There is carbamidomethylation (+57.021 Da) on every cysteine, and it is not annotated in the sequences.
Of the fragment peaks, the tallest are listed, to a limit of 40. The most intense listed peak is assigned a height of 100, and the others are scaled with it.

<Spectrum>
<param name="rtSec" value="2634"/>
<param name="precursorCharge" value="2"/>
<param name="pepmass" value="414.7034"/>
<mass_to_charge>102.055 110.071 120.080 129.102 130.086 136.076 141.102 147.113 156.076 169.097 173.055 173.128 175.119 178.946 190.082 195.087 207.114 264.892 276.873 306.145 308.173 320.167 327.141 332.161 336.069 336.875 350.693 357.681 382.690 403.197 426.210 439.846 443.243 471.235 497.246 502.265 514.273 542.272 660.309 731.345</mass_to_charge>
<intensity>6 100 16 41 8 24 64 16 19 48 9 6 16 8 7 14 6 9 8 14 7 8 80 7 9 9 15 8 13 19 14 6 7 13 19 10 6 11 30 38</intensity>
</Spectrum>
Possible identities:
* PAYAVHGN [99%]
Modifications: none
Monoisotopic mass: 827.3926 Da
Mass error: -0.4 ppm
Matched intensity: 68%
Protein match: Coatomer subunit alpha (COPA, P53621)
Location: 324-331
Precursor neutral mass: 827.392 Da
Marked peaks:
110.071 → Imm-H
327.141 → y3
141.102 → a2
169.097 → b2
731.345 → y7
660.309 → y6
136.076 → Imm-Y
403.197 → b4
497.246 → y5
306.145 → int(AYA)
195.087 → int(HG)
426.210 → y4
471.235 → int(YAVH)
502.265 → b5
173.055 → y2-NH3
320.167 → b6^2+
332.161 → b3
308.173 → int(AVH)
190.082 → y2

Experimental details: The material is from Homo sapiens. Peptides were fragmented with HCD.